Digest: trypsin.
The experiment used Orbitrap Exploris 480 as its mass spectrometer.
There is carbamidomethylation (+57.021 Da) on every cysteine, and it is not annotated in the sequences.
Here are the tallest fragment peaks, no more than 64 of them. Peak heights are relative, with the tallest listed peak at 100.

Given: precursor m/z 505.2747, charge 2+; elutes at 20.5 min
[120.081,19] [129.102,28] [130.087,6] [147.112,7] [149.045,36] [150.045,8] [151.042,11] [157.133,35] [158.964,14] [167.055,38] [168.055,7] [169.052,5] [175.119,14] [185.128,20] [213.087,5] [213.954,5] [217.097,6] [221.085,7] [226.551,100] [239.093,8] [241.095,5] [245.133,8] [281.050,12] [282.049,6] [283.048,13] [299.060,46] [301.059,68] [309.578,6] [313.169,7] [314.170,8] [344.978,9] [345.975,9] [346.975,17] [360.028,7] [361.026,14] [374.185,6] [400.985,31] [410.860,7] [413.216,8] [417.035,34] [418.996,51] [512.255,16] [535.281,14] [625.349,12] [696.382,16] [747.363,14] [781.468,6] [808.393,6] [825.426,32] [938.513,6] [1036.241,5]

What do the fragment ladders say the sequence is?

Converting the precursor at m/z 505.2747 (2+) to neutral mass gives 1008.535 Da.

y ladder (C-terminus first), start = water + proton (19.018):
y1 175.119: +156.101 = R
y ion 512.255: +337.136 = a gap (residues unknown)
y ion 625.349: +113.094 = L/I
y ion 696.382: +71.033 = A
y ion 825.426: +129.044 = E
y ion 938.513: +113.087 = L/I
From the last y ion to the whole peptide (MH+): 71.03 = A

Start at 1.007 (a proton) and follow the b series from the N-terminus:
b2 185.128: +184.121 = a gap that fits A + L/I (order open)
b3 314.170: +129.042 = E

Partial sequence: ALEAL[gap 337.136]R. Any L could be I.

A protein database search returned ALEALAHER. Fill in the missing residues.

337.136: AHE, 337.139 by calculation
Total: 1008.535 Da calculated, 1008.535 Da from the precursor.

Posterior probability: 0.99
Ion assignments: 157.133 a2 | 175.119 y1 | 185.128 b2 | 313.169 y5^2 | 314.170 b3 | 413.216 y7^2 | 512.255 y4 | 625.349 y5 | 696.382 y6 | 808.393 y7-17 | 825.426 y7 | 938.513 y8